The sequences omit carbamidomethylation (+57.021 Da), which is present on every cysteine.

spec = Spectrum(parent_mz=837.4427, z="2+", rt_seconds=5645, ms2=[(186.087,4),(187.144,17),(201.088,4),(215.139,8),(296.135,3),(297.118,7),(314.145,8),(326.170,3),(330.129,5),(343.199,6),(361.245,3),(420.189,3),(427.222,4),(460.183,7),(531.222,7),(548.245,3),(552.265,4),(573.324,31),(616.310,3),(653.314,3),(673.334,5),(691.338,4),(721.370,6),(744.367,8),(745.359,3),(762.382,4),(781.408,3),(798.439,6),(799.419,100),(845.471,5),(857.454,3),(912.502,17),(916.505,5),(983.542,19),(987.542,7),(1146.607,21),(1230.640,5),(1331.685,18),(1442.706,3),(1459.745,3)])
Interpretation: TIQGQYAIPQ[Deamidated]PDLTK 0.99
Modifications: deamidation on Q10 | Molecular formula: C75H120N18O25 | Theoretical neutral mass: 1672.8672 Da | Mass error: +2.2 ppm | Bond coverage: 8 of 14 | Organism: Homo sapiens | Order taken from the database: T1-I2, G4-Q5, P9-Q10, P11-D12, L13-K15
Annotated peaks:
m/z 186.087: int QG
m/z 187.144: a2
m/z 215.139: b2
m/z 314.145: int QGQ
m/z 326.170: b3-NH3
m/z 343.199: b3
m/z 361.245: y3
m/z 420.189: int GQYA
m/z 427.222: int PDLT
m/z 552.265: int PQ[Deamidated]PDL
m/z 573.324: y5
m/z 653.314: int PQ[Deamidated]PDLT
m/z 673.334: b6-H2O
m/z 691.338: b6
m/z 721.370: y13-H2O^2
m/z 744.367: b7-H2O
m/z 745.359: b7-NH3
m/z 762.382: b7
m/z 781.408: y7-H2O
m/z 799.419: y7
m/z 857.454: b8-H2O
m/z 912.502: y8
m/z 983.542: y9
m/z 1146.607: y10
m/z 1331.685: y12
m/z 1442.706: y13-NH3
m/z 1459.745: y13

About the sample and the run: In terms of species, the sample is from Homo sapiens. Sample conditions: run type: fraction series; material: cell lysate tryptic digest; method: 2D SCX-RP UHPLC-MS/MS, long gradients; fraction: SCX 10 mM salt step. Peptide fragmentation: HCD.